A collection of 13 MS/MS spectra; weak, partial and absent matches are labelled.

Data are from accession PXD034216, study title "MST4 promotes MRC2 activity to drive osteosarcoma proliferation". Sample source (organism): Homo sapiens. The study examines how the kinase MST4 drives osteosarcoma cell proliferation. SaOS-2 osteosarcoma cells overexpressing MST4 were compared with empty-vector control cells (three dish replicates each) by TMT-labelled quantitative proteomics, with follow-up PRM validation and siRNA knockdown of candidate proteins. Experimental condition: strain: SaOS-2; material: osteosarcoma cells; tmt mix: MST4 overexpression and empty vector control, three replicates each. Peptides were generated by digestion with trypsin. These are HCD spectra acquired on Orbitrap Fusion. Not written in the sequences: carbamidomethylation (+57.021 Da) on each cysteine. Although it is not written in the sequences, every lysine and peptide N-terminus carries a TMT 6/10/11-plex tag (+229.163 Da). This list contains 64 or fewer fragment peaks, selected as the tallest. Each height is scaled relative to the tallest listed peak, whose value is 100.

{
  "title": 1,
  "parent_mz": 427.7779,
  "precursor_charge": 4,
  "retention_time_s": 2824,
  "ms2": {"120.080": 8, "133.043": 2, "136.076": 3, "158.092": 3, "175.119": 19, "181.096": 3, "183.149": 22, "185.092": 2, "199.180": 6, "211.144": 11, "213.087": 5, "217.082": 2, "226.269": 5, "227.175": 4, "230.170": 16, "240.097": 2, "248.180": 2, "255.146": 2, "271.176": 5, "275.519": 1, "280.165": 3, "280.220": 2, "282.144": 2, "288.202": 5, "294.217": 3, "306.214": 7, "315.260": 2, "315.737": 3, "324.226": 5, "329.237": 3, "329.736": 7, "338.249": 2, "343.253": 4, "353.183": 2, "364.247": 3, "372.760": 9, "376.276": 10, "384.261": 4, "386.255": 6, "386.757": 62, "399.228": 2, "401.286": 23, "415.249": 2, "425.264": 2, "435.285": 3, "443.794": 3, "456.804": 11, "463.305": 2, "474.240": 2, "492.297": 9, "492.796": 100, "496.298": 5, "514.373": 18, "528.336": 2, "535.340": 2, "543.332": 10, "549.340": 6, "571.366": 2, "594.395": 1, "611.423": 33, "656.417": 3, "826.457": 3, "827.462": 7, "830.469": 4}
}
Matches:
1) KANPDLPILIR (almost certain)
From protein: NADH dehydrogenase [ubiquinone] 1 alpha subcomplex subunit 2 (NDUFA2, O43678)
Precursor neutral mass: 1707.082 Da
Labelled peaks:
ion	m/z
y(1)	175.119
y(2)	288.202
y(3)	401.286
y(4)	514.373
y(5)	611.423
y(5)++	306.214
b(1)++	294.217
b(2)++	329.736
b(3)++	386.757
b(4)++	435.285
b(5)++	492.796
b(6)++	549.340
y(1)-NH3	158.092
y(2)-NH3	271.176
y(3)-NH3	384.261
y(5)-NH3	594.395
internal LP-CO	183.149
internal PD-CO	185.092
internal IL-CO	199.180
internal LP	211.144
internal PD	213.087
internal IL	227.175
internal LPI	324.226
cleaved tag	230.170

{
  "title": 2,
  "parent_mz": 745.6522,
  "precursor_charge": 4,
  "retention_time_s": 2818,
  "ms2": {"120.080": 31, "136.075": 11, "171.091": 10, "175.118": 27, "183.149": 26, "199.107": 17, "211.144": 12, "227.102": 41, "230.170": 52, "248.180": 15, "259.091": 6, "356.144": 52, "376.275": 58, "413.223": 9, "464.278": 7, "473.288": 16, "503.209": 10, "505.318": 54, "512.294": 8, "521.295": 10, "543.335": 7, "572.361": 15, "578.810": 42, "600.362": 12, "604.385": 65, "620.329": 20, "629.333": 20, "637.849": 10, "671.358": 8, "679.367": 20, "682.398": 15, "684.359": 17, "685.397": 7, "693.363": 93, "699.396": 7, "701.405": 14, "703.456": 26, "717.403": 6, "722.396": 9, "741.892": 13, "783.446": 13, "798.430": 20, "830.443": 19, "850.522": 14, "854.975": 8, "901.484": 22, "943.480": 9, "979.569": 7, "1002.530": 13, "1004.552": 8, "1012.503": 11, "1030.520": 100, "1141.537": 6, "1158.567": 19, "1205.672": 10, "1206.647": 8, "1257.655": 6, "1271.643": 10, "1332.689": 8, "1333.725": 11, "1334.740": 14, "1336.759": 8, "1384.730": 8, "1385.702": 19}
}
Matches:
1) RLEGIENDTQPILLQSCTGLVTHR (almost certain)
From protein: Supervillin (SVIL, O95425)
Precursor neutral mass: 2978.580 Da
Labelled peaks:
ion	m/z
y(1)	175.118
y(3)	413.223
y(4)	512.294
y(6)	682.398
y(7)	783.446
y(8)	943.480
y(9)	1030.520
y(10)	1158.567
y(11)	1271.643
y(12)	1384.730
b(6)++	464.278
b(7)++	521.295
b(8)++	578.810
b(9)	1257.655
b(9)++	629.333
b(10)	1385.702
b(10)++	693.363
b(11)++	741.892
b(12)++	798.430
b(13)++	854.975
y(9)-H2O	1012.503
y(10)-NH3	1141.537
b(9)-H2O++	620.329
b(10)-H2O++	684.359
internal PI-CO	183.149
internal PI	211.144
cleaved tag	230.170

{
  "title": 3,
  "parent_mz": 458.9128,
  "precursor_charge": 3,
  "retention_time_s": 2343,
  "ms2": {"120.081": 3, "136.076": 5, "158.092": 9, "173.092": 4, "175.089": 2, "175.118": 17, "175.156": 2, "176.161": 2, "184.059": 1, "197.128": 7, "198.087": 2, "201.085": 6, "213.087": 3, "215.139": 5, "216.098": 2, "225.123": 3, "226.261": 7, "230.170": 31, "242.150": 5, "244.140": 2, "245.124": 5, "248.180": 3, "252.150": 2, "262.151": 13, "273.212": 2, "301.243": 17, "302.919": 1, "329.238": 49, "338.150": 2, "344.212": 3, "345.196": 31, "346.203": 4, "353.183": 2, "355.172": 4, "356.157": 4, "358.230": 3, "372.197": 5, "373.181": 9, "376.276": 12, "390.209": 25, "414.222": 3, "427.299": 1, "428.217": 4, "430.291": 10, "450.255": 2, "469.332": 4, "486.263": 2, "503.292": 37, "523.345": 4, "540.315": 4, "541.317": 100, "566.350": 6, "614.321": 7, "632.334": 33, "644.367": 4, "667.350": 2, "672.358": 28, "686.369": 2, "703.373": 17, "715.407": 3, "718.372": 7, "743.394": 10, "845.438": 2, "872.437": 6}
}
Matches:
1) VPDMAEIQSR (almost certain)
From protein: Patatin-like phospholipase domain-containing protein 6 (PNPLA6, Q8IY17)
Precursor neutral mass: 1373.717 Da
Labelled peaks:
ion	m/z
y(1)	175.118
y(2)	262.151
y(3)	390.209
y(4)	503.292
y(4)++	252.150
y(5)	632.334
y(6)	703.373
b(1)	329.238
b(3)	541.317
b(4)	672.358
b(5)	743.394
b(6)	872.437
y(1)-NH3	158.092
y(2)-H2O	244.140
y(2)-NH3	245.124
y(3)-H2O	372.197
y(3)-NH3	373.181
y(4)-NH3	486.263
y(5)-H2O	614.321
a(1)	301.243
a(4)	644.367
internal AE-CO	173.092
internal QS-H2O	198.087
internal AE	201.085
internal PD	213.087
internal QS	216.098
internal IQ	242.150
cleaved tag	230.170

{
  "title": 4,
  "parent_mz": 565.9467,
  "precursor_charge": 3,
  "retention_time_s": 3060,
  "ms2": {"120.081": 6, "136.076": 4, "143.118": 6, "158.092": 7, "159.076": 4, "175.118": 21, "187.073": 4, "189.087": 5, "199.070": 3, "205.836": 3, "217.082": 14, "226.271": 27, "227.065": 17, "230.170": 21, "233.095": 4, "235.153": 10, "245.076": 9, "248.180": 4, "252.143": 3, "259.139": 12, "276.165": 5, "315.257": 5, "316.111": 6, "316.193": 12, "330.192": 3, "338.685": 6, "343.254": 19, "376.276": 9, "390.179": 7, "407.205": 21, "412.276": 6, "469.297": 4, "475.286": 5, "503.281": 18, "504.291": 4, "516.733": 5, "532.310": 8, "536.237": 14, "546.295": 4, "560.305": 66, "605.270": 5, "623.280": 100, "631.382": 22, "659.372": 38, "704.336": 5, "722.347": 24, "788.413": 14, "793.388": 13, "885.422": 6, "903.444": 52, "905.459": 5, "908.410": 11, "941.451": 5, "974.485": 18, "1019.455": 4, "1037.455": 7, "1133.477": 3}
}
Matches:
1) ICGVEDAVSEMTR (almost certain)
From protein: Phosphoserine phosphatase (PSPH, P78330)
Precursor neutral mass: 1694.818 Da
Labelled peaks:
ion	m/z
y(1)	175.118
y(2)	276.165
y(3)	407.205
y(5)	623.280
y(6)	722.347
y(7)	793.388
y(8)	908.410
y(9)	1037.455
b(1)	343.254
b(2)	503.281
b(3)	560.305
b(4)	659.372
b(5)	788.413
b(6)	903.444
b(7)	974.485
y(1)-NH3	158.092
y(2)-NH3	259.139
y(3)-NH3	390.179
y(5)-H2O	605.270
y(6)-H2O	704.336
b(6)-H2O	885.422
a(1)	315.257
a(2)	475.286
a(3)	532.310
a(4)	631.382
internal SE-CO	189.087
internal SE-H2O	199.070
internal SE	217.082
internal ED-H2O	227.065
internal MT	233.095
internal ED	245.076
internal EDA	316.111
cleaved tag	230.170

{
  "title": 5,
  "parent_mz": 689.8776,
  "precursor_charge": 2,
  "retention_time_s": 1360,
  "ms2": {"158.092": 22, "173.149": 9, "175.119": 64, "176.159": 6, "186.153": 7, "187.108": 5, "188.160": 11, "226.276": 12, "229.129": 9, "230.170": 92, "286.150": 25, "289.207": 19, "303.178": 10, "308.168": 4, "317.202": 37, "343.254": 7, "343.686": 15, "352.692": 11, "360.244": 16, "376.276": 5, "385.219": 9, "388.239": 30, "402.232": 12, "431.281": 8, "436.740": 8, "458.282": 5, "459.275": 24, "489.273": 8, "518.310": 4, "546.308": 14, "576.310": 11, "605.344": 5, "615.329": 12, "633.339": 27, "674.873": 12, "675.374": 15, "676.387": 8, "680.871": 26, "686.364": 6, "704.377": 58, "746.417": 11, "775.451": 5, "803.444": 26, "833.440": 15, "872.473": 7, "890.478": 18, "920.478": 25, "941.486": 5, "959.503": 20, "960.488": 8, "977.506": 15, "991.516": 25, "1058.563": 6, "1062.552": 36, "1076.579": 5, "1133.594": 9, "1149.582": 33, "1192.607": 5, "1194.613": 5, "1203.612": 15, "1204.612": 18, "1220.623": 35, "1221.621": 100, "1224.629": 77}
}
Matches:
1) SAASSAVSSVGAR (almost certain)
From protein: Polycystin-2 (PKD2, Q13563)
Precursor neutral mass: 1377.741 Da
Labelled peaks:
ion	m/z
y(1)	175.119
y(3)	303.178
y(5)	489.273
y(6)	576.310
y(7)	675.374
y(8)	746.417
y(9)	833.440
y(10)	920.478
y(11)	991.516
y(12)	1062.552
b(1)	317.202
b(2)	388.239
b(3)	459.275
b(4)	546.308
b(5)	633.339
b(6)	704.377
b(7)	803.444
b(8)	890.478
b(9)	977.506
b(10)	1076.579
b(11)	1133.594
y(1)-NH3	158.092
y(2)-NH3	229.129
y(3)-NH3	286.150
y(4)-NH3	385.219
b(5)-H2O	615.329
b(6)-H2O	686.364
b(8)-H2O	872.473
b(9)-H2O	959.503
b(10)-H2O	1058.563
a(1)	289.207
a(2)	360.244
a(3)	431.281
a(4)	518.310
a(5)	605.344
a(7)	775.451
precursor-H2O++	680.871
internal VS	187.108
cleaved tag	230.170

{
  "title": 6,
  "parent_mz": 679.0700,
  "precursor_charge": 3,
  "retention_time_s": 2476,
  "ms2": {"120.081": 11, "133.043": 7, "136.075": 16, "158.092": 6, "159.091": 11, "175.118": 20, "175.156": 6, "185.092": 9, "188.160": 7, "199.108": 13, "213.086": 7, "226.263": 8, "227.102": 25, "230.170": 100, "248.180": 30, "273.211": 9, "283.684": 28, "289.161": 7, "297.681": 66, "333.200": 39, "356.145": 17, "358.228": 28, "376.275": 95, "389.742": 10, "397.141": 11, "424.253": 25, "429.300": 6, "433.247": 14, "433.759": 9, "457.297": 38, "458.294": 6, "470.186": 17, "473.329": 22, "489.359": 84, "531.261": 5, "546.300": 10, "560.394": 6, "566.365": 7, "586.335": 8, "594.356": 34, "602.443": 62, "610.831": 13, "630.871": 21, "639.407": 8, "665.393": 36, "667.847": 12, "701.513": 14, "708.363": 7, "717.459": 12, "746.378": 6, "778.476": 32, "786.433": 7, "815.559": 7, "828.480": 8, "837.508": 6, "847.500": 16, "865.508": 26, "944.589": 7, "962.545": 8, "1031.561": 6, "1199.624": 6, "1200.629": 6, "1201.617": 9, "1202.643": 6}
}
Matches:
1) QVHALSPEENVIIK (almost certain)
From protein: DNA damage-regulated autophagy modulator protein 2 (DRAM2, Q6UX65)
Precursor neutral mass: 2034.188 Da
Labelled peaks:
ion	m/z
y(1)	376.275
y(2)	489.359
y(3)	602.443
y(4)	701.513
y(5)	815.559
y(6)	944.589
b(1)	358.228
b(2)	457.297
b(3)	594.356
b(3)++	297.681
b(4)	665.393
b(4)++	333.200
b(5)	778.476
b(5)++	389.742
b(6)	865.508
b(8)++	546.300
b(9)++	610.831
b(10)++	667.847
b(6)-H2O	847.500
b(6)-H2O++	424.253
b(9)-H2O	1202.643
a(2)	429.300
a(3)	566.365
a(6)	837.508
internal SP	185.092
internal PE-CO	199.108
internal PE	227.102
internal PEE	356.145
internal PEEN	470.186
cleaved tag	230.170

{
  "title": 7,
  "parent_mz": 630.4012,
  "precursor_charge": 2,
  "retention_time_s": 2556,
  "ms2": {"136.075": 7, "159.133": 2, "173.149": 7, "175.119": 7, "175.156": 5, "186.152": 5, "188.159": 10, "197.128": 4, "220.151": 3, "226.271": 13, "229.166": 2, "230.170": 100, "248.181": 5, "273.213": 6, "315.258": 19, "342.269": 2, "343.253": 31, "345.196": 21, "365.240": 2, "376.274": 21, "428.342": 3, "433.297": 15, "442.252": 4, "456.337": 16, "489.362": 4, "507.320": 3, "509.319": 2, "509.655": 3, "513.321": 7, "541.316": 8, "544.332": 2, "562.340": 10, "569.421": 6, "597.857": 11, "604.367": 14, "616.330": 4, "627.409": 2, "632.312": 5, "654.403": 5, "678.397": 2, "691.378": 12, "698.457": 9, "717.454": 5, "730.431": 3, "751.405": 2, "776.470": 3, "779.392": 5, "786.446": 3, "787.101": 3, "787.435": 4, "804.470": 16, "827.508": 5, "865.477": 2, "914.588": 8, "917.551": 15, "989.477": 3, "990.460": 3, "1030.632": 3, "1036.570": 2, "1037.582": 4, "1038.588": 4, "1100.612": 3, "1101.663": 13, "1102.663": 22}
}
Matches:
1) LLLEGEK (about even)
2) LLLEEGK (less likely)
Precursor neutral mass: 1258.788 Da
Labelled peaks (first sequence):
ion	m/z
y(1)	376.274
y(3)	562.340
y(4)	691.378
y(5)	804.470
y(6)	917.551
b(1)	343.253
b(2)	456.337
b(3)	569.421
b(4)	698.457
y(3)-H2O	544.332
y(5)-H2O	786.446
y(5)-NH3	787.435
a(1)	315.258
a(2)	428.342
cleaved tag	230.170

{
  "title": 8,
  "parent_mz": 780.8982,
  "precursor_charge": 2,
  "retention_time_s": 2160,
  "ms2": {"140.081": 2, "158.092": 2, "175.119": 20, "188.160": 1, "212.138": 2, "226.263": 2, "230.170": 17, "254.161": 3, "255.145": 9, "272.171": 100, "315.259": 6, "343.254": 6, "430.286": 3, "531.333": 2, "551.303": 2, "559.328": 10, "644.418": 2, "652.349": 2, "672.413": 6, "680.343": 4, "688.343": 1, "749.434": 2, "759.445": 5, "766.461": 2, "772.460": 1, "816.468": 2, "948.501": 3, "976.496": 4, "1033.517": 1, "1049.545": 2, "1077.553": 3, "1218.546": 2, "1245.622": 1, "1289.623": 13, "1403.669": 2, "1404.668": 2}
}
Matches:
1) ISELSGCTPDPR (almost certain)
From protein: L-2-hydroxyglutarate dehydrogenase, mitochondrial (L2HGDH, Q9H9P8)
Precursor neutral mass: 1559.782 Da
Labelled peaks:
ion	m/z
y(1)	175.119
y(2)	272.171
y(11)	1218.546
b(1)	343.254
b(2)	430.286
b(3)	559.328
b(4)	672.413
b(5)	759.445
b(6)	816.468
b(7)	976.496
b(8)	1077.553
b(10)	1289.623
y(1)-NH3	158.092
y(2)-H2O	254.161
y(2)-NH3	255.145
a(1)	315.259
a(3)	531.333
a(4)	644.418
a(7)	948.501
a(8)	1049.545
cleaved tag	230.170

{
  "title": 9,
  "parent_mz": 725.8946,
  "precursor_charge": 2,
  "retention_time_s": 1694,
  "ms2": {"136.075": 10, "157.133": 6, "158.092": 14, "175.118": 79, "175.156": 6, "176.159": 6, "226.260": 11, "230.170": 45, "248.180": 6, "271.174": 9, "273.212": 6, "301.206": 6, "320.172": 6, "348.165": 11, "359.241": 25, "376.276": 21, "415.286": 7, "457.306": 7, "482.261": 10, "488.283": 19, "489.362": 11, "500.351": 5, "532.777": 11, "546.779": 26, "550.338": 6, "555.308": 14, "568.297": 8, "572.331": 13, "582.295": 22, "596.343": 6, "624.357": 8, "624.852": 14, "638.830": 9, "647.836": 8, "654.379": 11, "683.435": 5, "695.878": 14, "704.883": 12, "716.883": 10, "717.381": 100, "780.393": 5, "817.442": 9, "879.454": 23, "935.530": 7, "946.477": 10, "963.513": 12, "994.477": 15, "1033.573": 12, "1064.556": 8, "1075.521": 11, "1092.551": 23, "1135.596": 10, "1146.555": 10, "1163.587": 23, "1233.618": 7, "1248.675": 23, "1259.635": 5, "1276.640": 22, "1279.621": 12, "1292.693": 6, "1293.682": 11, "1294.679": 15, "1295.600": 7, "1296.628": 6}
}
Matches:
1) ARDVYEEAIR (almost certain)
From protein: Pre-mRNA-splicing factor SYF1 (XAB2, Q9HCS7)
Precursor neutral mass: 1449.775 Da
Labelled peaks:
ion	m/z
y(1)	175.118
y(3)	359.241
y(4)	488.283
y(6)	780.393
y(7)	879.454
y(8)	994.477
b(1)	301.206
b(2)	457.306
b(3)	572.331
b(6)	963.513
b(6)++	482.261
b(7)	1092.551
b(7)++	546.779
b(8)	1163.587
b(8)++	582.295
b(9)++	638.830
y(1)-NH3	158.092
y(2)-NH3	271.174
b(3)-NH3	555.308
b(4)-NH3	654.379
b(5)-NH3	817.442
b(6)-NH3	946.477
b(7)-NH3	1075.521
b(8)-NH3	1146.555
b(9)-NH3	1259.635
a(1)	273.212
a(7)	1064.556
a(8)	1135.596
precursor-H2O++	716.883
precursor-NH3++	717.381
imm Y	136.075
cleaved tag	230.170

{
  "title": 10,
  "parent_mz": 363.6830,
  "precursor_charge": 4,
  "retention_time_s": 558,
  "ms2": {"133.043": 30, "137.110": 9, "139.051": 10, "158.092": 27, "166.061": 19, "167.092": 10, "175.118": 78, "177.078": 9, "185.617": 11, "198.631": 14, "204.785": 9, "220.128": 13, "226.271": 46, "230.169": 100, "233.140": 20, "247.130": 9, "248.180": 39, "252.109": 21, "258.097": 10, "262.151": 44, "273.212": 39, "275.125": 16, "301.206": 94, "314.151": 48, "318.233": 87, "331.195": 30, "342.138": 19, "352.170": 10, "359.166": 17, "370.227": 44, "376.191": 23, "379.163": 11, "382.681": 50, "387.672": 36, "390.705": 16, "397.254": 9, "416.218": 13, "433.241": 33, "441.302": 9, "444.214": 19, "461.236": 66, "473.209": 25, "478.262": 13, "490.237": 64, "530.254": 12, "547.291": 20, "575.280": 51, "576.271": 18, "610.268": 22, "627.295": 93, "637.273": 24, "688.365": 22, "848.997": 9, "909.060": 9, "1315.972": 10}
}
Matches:
1) ACNIHHNNSR (almost certain)
From protein: All trans-polyprenyl-diphosphate synthase PDSS1 (PDSS1, Q5T2R2)
Precursor neutral mass: 1450.703 Da
Labelled peaks:
ion	m/z
y(1)	175.118
y(2)	262.151
y(3)	376.191
y(4)	490.237
y(5)	627.295
y(5)++	314.151
y(6)++	382.681
b(1)	301.206
b(2)	461.236
b(3)	575.280
b(4)	688.365
y(1)-NH3	158.092
y(3)-NH3	359.166
y(4)-NH3	473.209
y(5)-NH3	610.268
b(7)-NH3++	530.254
a(1)	273.212
a(2)	433.241
a(3)	547.291
internal HH-CO	247.130
internal HN	252.109
internal HH	275.125
imm C(cam)	133.043
cleaved tag	230.169

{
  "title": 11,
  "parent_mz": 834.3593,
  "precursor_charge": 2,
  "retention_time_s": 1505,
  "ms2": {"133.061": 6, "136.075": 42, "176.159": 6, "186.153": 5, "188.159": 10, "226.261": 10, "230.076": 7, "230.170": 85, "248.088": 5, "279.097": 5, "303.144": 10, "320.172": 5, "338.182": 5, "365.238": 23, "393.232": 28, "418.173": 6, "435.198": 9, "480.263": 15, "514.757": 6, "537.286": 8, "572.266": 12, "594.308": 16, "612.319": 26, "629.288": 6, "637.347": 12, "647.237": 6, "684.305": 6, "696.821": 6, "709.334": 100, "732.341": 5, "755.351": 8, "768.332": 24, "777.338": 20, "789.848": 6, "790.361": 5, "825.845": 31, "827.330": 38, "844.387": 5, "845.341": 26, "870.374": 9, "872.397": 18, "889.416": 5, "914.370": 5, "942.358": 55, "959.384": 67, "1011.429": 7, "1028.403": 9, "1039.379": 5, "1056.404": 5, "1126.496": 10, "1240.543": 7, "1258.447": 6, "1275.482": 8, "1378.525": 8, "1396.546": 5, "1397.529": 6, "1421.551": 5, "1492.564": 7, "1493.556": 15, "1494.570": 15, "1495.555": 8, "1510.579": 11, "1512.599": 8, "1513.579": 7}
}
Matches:
1) SYNCCSGNFSSR (about even)
2) YSNCCSGNFSSR (about even)
Precursor neutral mass: 1666.704 Da
Labelled peaks (first sequence):
ion	m/z
b(2)	480.263
b(3)	594.308
b(5)	914.370
y(9)-H2O	1056.404
precursor-NH3++	825.845
imm Y	136.075
cleaved tag	230.170

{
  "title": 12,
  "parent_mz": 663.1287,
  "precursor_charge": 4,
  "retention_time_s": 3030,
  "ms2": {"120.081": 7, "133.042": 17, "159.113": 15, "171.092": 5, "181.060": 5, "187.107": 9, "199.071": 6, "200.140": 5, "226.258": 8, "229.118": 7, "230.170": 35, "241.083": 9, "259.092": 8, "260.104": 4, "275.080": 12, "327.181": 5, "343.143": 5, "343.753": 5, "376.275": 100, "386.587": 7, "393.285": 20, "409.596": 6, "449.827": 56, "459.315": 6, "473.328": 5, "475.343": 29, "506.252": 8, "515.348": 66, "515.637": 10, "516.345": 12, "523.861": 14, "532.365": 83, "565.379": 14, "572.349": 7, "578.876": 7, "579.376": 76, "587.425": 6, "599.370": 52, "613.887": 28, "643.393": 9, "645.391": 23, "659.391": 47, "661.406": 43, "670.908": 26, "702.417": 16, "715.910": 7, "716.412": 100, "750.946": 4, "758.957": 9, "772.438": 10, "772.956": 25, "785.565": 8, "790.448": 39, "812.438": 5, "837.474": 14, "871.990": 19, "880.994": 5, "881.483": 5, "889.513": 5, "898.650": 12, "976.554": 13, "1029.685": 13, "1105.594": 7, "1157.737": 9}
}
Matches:
1) KVVLMQCNIESVEEGVK (almost certain)
From protein: Nuclear receptor-binding protein (NRBP1, Q9UHY1)
Precursor neutral mass: 2648.486 Da
Labelled peaks:
ion	m/z
y(1)	376.275
y(2)	475.343
y(3)	532.365
y(4)	661.406
y(5)	790.448
y(6)	889.513
y(7)	976.554
y(8)	1105.594
b(1)	587.425
b(2)++	343.753
b(3)	785.565
b(3)++	393.285
b(4)	898.650
b(4)++	449.827
b(5)	1029.685
b(5)++	515.348
b(6)	1157.737
b(6)++	579.376
b(7)++	659.391
b(8)++	716.412
b(9)++	772.956
b(10)++	837.474
b(11)++	880.994
y(4)-H2O	643.393
y(5)-H2O	772.438
b(11)-H2O++	871.990
internal SV-CO	159.113
internal SV	187.107
internal VE	229.118
internal EE-H2O	241.083
internal EE	259.092
internal MQ	260.104
internal CN	275.080
imm C(cam)	133.042
cleaved tag	230.170

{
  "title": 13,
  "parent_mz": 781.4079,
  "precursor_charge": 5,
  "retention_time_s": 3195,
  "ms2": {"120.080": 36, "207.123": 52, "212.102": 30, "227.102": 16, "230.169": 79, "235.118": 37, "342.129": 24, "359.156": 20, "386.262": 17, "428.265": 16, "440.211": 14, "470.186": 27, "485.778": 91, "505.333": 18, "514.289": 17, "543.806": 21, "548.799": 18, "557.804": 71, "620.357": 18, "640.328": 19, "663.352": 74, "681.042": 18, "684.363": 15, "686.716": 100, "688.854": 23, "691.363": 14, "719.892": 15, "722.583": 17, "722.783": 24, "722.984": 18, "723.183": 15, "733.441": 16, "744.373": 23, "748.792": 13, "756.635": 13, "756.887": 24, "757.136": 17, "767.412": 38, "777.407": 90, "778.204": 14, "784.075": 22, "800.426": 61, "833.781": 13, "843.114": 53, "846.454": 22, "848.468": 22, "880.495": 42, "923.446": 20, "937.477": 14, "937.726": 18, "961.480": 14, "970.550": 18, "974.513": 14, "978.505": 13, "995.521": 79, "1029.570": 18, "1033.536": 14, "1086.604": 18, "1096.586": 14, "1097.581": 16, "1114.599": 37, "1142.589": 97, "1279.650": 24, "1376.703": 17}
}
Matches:
1) RILNEDGSPNLDFKPEDQPHFDIKDEF (almost certain)
From protein: Neudesin (NENF, Q9UMX5)
Precursor neutral mass: 3902.003 Da
Labelled peaks:
ion	m/z
y(4)	767.412
y(5)	880.495
y(6)	995.521
y(7)	1142.589
y(8)	1279.650
y(8)++	640.328
y(9)	1376.703
y(9)++	688.854
y(13)++	923.446
y(15)+++	784.075
b(5)++	428.265
b(6)	970.550
b(6)++	485.778
b(7)++	514.289
b(8)	1114.599
b(8)++	557.804
b(10)++	663.352
b(11)++	719.892
b(12)++	777.407
b(14)++	1029.570
b(14)+++	686.716
b(17)+++	800.426
b(18)+++	843.114
y(10)-NH3++	744.373
b(8)-H2O	1096.586
b(8)-NH3	1097.581
b(8)-H2O++	548.799
a(8)	1086.604
internal PH-CO	207.123
internal PN	212.102
internal PE	227.102
internal PH	235.118
internal PED	342.129
internal PNLD	440.211
internal PEDQ	470.186
internal FK	505.333
internal DFK	620.357
internal LDFK	733.441
imm F	120.080
cleaved tag	230.169